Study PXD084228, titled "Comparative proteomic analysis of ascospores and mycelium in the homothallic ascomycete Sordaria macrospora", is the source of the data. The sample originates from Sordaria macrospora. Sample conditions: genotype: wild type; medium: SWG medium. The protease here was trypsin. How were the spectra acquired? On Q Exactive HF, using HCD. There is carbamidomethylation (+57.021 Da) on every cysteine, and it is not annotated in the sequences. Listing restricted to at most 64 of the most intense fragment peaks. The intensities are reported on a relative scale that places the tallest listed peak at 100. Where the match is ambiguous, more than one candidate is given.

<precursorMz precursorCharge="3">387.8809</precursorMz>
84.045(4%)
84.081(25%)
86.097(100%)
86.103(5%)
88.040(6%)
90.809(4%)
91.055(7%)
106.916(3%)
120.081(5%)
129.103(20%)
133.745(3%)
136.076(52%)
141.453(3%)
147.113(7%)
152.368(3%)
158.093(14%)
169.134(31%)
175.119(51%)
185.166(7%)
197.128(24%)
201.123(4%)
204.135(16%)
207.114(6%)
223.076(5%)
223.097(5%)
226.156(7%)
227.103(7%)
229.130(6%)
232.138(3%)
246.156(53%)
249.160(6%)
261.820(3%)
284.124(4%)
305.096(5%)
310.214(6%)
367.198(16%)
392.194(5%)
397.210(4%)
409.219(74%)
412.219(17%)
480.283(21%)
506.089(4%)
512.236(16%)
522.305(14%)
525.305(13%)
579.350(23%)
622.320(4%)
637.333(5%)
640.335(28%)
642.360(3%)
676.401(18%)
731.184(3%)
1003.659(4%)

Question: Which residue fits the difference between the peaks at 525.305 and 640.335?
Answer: Gap 115.030: aspartate (D), residue mass 115.027.

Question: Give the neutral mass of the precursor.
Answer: Subtract 1.00728 from the m/z and multiply the result by 3: 1160.621 Da.

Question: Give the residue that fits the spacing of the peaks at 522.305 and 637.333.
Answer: The residue mass of aspartate (D) is 115.027, which matches the gap of 115.028.

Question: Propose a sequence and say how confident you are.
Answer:
1. KPEGLDLYAR: very strong

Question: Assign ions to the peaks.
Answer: 84.045 -> immonium E-H2O | 84.081 -> immonium K-NH3 | 86.097 -> immonium L/I | 88.040 -> immonium D | 136.076 -> immonium Y | 158.093 -> y1-NH3+ | 175.119 -> y1+ | 226.156 -> b2+ | 227.103 -> int(PE) | 229.130 -> y2-NH3+ | 246.156 -> y2+ | 284.124 -> int(PEG) | 367.198 -> y6-NH3++ | 392.194 -> y3-NH3+ | 397.210 -> int(PEGL) | 409.219 -> y3+ | 412.219 -> b4+ | 512.236 -> int(PEGLD) | 522.305 -> y4+ | 525.305 -> b5+ | 622.320 -> b6-H2O+ | 637.333 -> y5+ | 640.335 -> b6+

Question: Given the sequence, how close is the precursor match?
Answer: Theoretical m/z 387.8803; mass error +1.6 ppm.

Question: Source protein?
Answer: Mitochondrial phosphate carrier protein (SMACR_01187, A0A8S8ZVT5), residues 15 to 24.